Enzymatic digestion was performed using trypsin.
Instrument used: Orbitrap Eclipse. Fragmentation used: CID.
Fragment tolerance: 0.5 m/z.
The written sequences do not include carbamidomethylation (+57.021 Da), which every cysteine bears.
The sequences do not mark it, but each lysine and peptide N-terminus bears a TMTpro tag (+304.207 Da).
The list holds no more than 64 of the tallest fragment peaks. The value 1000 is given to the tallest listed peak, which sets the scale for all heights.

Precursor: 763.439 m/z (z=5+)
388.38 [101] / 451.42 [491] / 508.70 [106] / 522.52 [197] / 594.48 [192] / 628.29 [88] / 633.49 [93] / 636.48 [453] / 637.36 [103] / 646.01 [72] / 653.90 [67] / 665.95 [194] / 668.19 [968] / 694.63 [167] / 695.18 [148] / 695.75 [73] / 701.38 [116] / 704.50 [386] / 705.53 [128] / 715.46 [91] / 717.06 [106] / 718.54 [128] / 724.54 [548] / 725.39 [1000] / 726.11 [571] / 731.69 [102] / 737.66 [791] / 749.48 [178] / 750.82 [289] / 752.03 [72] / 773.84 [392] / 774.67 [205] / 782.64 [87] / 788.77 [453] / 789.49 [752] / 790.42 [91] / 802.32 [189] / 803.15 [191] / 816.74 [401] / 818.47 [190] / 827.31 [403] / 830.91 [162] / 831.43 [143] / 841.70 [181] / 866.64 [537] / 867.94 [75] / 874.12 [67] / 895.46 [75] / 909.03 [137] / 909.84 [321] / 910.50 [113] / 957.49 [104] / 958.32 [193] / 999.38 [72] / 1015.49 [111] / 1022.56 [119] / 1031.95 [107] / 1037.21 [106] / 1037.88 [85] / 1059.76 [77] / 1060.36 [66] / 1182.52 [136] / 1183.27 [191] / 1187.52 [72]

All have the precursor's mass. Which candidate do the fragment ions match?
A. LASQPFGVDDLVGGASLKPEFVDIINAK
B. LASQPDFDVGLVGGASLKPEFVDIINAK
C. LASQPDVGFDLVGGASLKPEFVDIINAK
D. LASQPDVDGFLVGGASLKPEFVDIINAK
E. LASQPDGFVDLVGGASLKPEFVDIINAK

Candidate D: LASQPDVDGFLVGGASLKPEFVDIINAK. How many b and y ions does each candidate match? 16 for A, 16 for B, 17 for C, 19 for D and 16 for E.

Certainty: very high
Peak identities: 451.42 = y1; 522.52 = y2; 636.48 = y3; 637.36 = y3 M+1; 704.50 = b4; 705.53 = b4 M+1; 725.39 = y10 2+; 737.66 = y15 3+; 749.48 = y4; 827.31 = y18 3+; 830.91 = b14 2+; 866.64 = b15 2+; 895.46 = y20 3+; 909.84 = b16 2+; 1015.49 = b7; 1059.76 = y7-NH3; 1187.52 = b9